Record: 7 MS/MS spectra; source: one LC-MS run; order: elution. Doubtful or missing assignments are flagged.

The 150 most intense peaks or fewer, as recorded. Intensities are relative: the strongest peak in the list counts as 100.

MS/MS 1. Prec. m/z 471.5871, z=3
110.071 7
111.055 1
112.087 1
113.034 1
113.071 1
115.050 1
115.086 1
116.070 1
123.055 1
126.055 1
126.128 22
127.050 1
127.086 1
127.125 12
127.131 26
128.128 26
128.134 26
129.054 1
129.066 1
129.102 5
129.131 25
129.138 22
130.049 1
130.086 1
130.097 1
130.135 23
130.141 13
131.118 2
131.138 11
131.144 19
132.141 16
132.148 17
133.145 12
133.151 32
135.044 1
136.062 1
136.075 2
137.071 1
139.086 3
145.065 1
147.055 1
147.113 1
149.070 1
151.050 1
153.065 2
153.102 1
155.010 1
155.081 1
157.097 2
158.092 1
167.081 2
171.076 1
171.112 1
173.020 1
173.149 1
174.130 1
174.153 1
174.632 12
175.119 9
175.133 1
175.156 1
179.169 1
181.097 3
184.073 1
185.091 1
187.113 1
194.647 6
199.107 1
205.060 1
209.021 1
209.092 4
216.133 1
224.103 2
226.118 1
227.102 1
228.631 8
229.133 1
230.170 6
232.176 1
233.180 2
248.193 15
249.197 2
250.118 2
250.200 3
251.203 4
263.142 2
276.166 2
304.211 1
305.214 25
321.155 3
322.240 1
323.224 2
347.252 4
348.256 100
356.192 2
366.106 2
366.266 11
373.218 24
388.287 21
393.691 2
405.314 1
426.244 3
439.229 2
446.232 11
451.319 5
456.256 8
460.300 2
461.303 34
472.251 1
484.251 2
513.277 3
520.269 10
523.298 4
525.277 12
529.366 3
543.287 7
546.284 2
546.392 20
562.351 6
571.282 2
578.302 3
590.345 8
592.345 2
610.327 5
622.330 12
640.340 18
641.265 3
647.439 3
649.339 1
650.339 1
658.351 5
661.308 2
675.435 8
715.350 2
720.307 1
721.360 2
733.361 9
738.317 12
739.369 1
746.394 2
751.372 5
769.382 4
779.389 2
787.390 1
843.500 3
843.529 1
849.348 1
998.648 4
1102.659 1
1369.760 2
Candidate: none found

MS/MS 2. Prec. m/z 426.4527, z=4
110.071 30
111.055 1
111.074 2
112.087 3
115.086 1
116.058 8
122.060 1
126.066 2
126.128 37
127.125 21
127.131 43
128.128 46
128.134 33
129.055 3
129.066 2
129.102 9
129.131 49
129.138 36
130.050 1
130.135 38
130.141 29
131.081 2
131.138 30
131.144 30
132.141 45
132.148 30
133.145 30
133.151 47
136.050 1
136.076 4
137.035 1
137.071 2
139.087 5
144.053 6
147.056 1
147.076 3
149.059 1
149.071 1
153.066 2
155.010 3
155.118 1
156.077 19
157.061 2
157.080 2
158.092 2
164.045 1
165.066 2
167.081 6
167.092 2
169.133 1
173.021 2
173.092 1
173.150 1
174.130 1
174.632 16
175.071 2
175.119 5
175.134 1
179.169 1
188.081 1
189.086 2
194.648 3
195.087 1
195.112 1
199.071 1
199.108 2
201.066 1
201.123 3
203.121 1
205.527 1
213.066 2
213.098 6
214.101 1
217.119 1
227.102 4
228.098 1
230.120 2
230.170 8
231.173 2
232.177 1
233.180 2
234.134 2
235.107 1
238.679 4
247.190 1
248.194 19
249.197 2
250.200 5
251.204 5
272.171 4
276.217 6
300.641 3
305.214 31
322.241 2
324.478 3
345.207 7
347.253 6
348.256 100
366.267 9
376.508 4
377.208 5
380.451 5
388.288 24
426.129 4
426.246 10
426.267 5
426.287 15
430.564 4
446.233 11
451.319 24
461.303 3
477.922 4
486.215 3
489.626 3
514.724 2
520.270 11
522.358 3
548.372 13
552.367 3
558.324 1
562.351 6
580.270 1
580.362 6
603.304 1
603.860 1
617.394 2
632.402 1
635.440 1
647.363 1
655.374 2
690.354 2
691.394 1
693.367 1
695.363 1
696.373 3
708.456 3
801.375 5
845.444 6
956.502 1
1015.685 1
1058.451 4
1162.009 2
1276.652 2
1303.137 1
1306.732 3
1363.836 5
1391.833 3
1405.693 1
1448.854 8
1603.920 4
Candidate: not identified

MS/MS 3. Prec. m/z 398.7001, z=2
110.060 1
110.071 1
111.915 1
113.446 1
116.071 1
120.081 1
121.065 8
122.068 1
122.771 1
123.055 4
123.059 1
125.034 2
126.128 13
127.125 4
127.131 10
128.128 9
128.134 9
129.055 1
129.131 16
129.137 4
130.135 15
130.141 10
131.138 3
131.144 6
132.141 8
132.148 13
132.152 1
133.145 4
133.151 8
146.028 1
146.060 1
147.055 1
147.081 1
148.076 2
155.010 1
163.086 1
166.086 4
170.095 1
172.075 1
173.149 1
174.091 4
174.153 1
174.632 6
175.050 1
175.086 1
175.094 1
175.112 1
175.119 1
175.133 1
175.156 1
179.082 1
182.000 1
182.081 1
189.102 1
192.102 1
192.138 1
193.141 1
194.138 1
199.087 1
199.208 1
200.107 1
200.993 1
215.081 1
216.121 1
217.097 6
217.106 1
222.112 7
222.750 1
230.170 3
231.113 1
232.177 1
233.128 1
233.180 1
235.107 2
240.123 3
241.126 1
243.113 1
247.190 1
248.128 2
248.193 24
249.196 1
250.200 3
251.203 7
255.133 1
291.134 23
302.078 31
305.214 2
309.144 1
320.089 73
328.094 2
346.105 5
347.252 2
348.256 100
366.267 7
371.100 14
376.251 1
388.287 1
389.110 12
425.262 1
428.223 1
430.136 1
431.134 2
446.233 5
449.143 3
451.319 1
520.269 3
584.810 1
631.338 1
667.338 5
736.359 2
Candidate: not identified

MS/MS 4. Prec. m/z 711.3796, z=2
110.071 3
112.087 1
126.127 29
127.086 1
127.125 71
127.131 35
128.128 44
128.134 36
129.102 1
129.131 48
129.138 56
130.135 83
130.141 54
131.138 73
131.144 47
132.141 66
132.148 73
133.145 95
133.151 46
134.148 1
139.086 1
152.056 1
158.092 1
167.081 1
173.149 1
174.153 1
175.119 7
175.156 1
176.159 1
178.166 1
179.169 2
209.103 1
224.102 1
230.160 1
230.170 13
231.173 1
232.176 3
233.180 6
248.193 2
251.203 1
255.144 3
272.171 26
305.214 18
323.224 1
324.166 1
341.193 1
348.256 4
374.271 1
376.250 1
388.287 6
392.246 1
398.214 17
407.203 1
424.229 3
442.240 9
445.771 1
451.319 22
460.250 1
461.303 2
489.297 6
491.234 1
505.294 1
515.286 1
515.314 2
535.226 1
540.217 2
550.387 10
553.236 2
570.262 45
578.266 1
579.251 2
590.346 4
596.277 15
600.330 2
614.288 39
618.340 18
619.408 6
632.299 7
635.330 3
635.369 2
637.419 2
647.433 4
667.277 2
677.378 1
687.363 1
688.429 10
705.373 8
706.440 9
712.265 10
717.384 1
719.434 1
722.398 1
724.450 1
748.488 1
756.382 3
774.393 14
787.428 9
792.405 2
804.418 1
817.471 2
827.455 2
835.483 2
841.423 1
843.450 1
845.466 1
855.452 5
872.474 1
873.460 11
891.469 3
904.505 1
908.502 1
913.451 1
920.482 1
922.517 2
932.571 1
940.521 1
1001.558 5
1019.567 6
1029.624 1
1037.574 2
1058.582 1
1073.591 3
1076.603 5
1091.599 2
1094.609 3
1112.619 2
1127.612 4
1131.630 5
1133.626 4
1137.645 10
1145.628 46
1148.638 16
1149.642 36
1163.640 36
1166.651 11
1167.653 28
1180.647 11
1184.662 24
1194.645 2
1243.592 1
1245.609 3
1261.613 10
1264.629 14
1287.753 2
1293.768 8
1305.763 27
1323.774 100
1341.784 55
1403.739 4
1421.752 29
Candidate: [TMTpro]-PSESS[Phospho]VK[TMTpro]
How sure: probable, 90%
Mods: a TMTpro tag on the N-terminus, phosphorylation on S5 and a TMTpro tag on K7 | Explained intensity: 56%
Fragment matches:
451.32,y1
550.39,y2
717.38,y3
804.42,y4
489.30,b2
618.34,b3
705.37,b4
619.41,y3-H3PO4
706.44,y4-H3PO4
835.48,y5-H3PO4
922.52,y6-H3PO4
600.33,b3-H2O
687.36,b4-H2O
774.39,b5-H3PO4
873.46,b6-H3PO4
374.27,a1
461.30,a2
590.35,a3
677.38,a4
1421.75,precursor
305.21,intact tag
126.13,reporter ion
127.13,reporter ion
127.13,reporter ion
128.13,reporter ion
128.13,reporter ion
129.13,reporter ion
129.14,reporter ion
130.14,reporter ion
130.14,reporter ion
131.14,reporter ion
131.14,reporter ion
132.14,reporter ion
132.15,reporter ion
133.15,reporter ion
133.15,reporter ion
134.15,reporter ion

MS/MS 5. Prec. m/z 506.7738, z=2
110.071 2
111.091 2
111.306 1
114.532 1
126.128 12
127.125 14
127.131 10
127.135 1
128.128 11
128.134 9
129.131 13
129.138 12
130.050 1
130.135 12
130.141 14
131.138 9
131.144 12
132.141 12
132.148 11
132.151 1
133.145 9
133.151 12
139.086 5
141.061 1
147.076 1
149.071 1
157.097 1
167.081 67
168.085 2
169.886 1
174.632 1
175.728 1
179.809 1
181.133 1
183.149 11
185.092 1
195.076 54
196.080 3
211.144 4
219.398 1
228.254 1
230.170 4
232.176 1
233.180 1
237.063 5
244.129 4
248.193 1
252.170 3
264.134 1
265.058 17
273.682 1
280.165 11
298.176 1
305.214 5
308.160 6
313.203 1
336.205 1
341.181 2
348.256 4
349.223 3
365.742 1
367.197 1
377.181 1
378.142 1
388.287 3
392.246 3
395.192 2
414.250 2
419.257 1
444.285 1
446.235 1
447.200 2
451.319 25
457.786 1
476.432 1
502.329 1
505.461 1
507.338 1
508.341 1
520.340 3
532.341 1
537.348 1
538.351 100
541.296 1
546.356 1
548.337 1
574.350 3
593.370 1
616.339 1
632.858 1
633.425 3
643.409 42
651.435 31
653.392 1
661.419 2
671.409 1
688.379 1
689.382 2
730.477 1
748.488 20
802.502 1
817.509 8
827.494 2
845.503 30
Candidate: unidentified

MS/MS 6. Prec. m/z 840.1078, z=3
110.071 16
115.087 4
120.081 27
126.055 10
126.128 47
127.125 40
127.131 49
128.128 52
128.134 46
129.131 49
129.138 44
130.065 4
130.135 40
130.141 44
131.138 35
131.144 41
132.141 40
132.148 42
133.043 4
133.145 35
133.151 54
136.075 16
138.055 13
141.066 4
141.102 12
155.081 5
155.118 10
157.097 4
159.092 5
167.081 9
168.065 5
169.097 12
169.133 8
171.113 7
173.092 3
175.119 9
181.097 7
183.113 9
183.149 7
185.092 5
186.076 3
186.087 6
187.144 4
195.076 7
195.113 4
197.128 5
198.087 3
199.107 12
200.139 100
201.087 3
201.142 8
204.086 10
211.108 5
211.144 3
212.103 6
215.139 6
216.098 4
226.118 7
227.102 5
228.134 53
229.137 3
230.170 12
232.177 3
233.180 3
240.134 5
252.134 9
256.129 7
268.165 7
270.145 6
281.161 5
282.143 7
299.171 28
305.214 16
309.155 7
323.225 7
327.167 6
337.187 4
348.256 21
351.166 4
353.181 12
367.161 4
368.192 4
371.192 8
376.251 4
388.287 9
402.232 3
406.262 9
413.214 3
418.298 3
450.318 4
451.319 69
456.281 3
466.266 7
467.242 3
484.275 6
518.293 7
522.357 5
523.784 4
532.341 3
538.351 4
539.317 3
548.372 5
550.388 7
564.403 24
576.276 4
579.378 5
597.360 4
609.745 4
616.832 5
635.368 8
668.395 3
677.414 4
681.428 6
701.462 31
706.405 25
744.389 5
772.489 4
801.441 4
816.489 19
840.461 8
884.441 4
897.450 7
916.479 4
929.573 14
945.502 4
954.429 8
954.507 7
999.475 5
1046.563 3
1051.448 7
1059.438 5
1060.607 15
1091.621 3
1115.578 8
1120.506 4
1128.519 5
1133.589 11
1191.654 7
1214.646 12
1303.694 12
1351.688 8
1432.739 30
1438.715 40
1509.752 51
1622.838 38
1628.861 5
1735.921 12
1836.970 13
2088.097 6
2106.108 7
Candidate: unassigned

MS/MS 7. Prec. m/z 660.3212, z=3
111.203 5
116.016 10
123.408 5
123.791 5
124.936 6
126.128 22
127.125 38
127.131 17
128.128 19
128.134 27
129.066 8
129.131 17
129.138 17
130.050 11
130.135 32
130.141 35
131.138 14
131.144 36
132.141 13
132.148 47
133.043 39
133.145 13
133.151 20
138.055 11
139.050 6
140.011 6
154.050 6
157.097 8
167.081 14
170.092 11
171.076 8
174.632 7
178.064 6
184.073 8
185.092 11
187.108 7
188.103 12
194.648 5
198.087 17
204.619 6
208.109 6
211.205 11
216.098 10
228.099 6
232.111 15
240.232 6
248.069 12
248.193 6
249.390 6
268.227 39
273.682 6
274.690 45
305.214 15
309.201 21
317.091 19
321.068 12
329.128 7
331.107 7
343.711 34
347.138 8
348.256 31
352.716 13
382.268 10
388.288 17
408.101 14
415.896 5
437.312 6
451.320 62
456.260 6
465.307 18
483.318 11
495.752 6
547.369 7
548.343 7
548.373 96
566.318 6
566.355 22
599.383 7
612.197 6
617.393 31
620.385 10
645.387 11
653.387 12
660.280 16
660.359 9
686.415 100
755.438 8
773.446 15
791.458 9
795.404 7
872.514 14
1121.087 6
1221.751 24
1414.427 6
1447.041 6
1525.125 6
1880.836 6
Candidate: unknown

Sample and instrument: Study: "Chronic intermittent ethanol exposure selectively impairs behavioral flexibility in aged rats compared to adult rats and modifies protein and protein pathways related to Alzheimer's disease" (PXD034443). The sample was sourced from Rattus norvegicus. Proteins were subjected to digestion with trypsin. Instrument = Q Exactive HF.